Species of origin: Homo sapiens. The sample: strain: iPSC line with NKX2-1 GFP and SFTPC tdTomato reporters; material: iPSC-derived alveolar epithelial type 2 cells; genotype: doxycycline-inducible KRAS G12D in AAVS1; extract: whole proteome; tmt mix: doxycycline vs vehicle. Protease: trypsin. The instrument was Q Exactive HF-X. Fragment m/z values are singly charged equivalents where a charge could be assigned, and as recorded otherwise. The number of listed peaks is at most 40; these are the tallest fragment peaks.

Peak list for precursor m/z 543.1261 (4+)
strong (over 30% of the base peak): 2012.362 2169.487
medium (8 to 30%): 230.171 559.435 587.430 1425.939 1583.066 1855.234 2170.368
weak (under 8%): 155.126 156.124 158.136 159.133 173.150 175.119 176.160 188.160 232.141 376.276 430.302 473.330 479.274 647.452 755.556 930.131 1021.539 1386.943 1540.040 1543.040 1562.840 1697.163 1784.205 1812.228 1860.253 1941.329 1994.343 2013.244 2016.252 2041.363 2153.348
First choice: [+229.1629]-K[+229.1629]PVGAAK[+229.1629]K[+229.1629]PK[+229.1629] (confidence 0.90)
Modifications: a TMT 6/10/11-plex tag on the N-terminus, a TMT 6/10/11-plex tag on K1, a TMT 6/10/11-plex tag on K7, a TMT 6/10/11-plex tag on K8 and a TMT 6/10/11-plex tag on K10; Share of listed intensity explained: 50%; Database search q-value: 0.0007; Source protein: Histone H1.2 (H1-2, P16403); Position in protein: 130-139; Organism: Homo sapiens; Order taken from the database: P2-V3, G4-K8
Fragment matches:
mz,ion
376.276,y1
473.330,y2
1386.943,y7
1583.066,y9
587.430,b1
1697.163,b8
559.435,a1
755.556,a3
2169.487,parent
230.171,cleaved tag